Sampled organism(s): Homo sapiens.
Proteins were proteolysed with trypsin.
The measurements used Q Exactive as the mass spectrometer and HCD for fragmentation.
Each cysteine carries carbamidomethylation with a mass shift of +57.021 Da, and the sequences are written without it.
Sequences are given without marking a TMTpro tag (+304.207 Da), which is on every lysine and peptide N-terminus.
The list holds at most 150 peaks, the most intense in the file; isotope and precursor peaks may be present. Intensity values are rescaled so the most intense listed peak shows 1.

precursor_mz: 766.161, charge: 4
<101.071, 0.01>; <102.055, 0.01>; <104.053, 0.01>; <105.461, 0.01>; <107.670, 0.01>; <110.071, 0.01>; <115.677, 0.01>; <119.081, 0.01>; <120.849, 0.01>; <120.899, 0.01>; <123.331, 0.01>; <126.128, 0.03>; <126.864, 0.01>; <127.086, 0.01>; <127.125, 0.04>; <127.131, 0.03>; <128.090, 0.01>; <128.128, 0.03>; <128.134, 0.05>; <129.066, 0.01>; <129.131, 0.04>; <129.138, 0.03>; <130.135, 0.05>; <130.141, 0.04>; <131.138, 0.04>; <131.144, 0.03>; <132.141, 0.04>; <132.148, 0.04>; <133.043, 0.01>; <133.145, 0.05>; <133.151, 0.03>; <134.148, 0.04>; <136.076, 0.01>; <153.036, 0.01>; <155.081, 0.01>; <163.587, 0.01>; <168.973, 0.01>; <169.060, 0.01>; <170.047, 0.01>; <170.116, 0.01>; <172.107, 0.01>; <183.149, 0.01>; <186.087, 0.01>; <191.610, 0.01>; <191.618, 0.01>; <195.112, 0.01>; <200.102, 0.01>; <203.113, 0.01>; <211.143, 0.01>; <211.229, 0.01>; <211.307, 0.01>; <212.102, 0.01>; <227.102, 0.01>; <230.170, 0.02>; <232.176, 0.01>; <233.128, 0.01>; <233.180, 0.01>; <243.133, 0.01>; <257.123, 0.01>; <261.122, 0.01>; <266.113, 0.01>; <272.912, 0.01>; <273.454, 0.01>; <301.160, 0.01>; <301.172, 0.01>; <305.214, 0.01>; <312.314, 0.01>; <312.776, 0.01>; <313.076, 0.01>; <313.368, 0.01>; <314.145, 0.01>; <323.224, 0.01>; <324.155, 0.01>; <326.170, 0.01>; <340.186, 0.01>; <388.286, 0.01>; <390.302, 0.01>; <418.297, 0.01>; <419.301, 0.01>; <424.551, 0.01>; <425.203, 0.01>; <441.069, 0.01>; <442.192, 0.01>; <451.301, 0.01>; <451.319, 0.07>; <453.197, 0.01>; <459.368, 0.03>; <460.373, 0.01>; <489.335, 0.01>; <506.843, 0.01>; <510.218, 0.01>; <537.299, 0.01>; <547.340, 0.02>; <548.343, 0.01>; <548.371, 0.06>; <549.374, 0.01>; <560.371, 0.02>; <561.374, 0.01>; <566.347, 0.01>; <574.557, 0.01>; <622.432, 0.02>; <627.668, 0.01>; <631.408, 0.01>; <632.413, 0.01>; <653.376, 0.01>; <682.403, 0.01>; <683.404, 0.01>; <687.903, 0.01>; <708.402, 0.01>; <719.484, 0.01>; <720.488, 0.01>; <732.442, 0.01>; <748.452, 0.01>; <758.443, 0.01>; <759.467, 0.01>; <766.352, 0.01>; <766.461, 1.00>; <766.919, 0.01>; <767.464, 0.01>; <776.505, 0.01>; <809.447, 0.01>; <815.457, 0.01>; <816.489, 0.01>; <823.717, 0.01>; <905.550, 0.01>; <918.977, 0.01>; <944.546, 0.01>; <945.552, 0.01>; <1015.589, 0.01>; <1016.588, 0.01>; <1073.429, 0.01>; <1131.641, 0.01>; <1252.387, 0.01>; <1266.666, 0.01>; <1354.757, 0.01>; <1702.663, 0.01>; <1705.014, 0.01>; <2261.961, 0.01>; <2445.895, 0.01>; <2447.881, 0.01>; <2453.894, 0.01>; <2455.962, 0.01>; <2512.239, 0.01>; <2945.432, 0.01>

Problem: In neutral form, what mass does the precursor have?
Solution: By the relation M = (m/z − 1.00728) × 4, M is 3060.615 Da.

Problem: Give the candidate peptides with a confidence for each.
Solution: LAAAQGQAPLEPTQDGSAIETCPK 99%

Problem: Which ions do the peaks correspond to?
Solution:
101.071 → immonium Q
102.055 → immonium E
126.128 → tag reporter
127.125 → tag reporter
127.131 → tag reporter
128.128 → tag reporter
128.134 → tag reporter
129.131 → tag reporter
129.138 → tag reporter
130.135 → tag reporter
130.141 → tag reporter
131.138 → tag reporter
131.144 → tag reporter
132.141 → tag reporter
132.148 → tag reporter
133.043 → immonium C(cam)
133.145 → tag reporter
133.151 → tag reporter
134.148 → tag reporter
257.123 → internal AQG
305.214 → whole tag
314.145 → internal QGQ
340.186 → internal PLE
390.302 → a1
418.297 → b1
419.301 → b1 13C
442.192 → internal PTQD
451.319 → y1
489.335 → b2
548.371 → y2
549.374 → y2 13C
560.371 → b3
561.374 → b3 13C
631.408 → b4
632.413 → b4 13C
708.402 → y3
759.467 → b5
809.447 → y4
816.489 → b6
944.546 → b7
945.552 → b7 13C
1015.589 → b8
1016.588 → b8 13C
1266.666 → y9
1354.757 → b11